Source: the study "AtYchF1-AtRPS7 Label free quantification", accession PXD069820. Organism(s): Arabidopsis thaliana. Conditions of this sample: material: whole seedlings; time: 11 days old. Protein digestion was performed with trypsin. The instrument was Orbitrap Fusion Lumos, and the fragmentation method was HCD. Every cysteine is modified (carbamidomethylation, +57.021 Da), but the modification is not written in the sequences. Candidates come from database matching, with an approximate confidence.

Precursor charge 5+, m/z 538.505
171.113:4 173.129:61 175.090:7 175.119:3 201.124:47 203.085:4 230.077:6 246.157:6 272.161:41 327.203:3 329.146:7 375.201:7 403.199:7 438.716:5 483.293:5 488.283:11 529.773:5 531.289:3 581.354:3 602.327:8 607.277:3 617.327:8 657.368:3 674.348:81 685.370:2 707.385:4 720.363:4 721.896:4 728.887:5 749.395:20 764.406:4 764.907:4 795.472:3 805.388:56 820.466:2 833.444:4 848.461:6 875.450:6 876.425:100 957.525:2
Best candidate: VAGKPKPTSVPVASGNQLHIGNYVVR
Certainty: probable, 90%
Calculated mass: 2687.4871 Da
Backbone bonds with an ion: 9 of 25
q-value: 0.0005
Source protein: Aspartyl protease AED3 (AED3, O04496)
Protein's organism: Arabidopsis thaliana
Measured neutral mass: 2687.489 Da
Specificity: one end was not made by the enzyme
Order not fixed by the main ion series: V1-A2, G3-V10, P11-V12, G15-L18, G21-V25
Interpreted peaks: y13²⁺ = 728.887 | b10²⁺ = 483.293 | y14²⁺ M+1 = 764.907 | y14²⁺ = 764.406 | y6 = 707.385 | b2 = 171.113 | y1 = 175.119 | b12²⁺ = 581.354 | y8 = 957.525 | y12²⁺ = 685.370 | y7 = 820.466